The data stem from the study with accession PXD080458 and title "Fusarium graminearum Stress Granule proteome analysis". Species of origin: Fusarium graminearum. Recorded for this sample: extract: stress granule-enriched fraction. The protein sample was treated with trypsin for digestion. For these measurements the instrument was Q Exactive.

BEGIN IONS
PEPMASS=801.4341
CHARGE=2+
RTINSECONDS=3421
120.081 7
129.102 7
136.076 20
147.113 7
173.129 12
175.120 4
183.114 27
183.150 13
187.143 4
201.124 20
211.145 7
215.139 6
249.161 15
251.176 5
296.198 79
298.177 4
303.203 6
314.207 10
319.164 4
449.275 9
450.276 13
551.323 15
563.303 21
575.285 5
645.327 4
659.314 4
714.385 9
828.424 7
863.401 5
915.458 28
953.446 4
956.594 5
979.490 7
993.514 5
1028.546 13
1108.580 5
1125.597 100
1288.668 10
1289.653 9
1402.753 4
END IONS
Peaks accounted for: 120.081 immonium F, 129.102 y1-H2O, 136.076 immonium Y, 147.113 y1, 173.129 a2, 183.114 b2-H2O, 183.150 internal PL-CO, 187.143 internal TL-CO, 201.124 b2, 211.145 internal PL, 215.139 internal TL, 296.198 b3-H2O, 298.177 internal PLS, 303.203 y3, 314.207 b3, 450.276 y4, 551.323 y5, 563.303 y10++, 575.285 internal PLSNY, 714.385 y6, 828.424 y7, 915.458 y8, 1028.546 y9, 1108.580 y10-NH3, 1125.597 y10, 1288.668 y11
Rank 1: VTLYPLSNYTFGVK (very strong)
Chemical formula: C77H116N16O21; Calculated mass: 1600.8501 Da; Mass error: +2.2 ppm; Explained intensity: 84%; Cleavages seen: 11 of 13; Protein match: Uncharacterized protein (FUG_LOCUS507911, A0A2H3G2N6); Location: 29-42; Observed mass: 1600.854 Da; Stretches of unproven order: V1-T2, G12-V13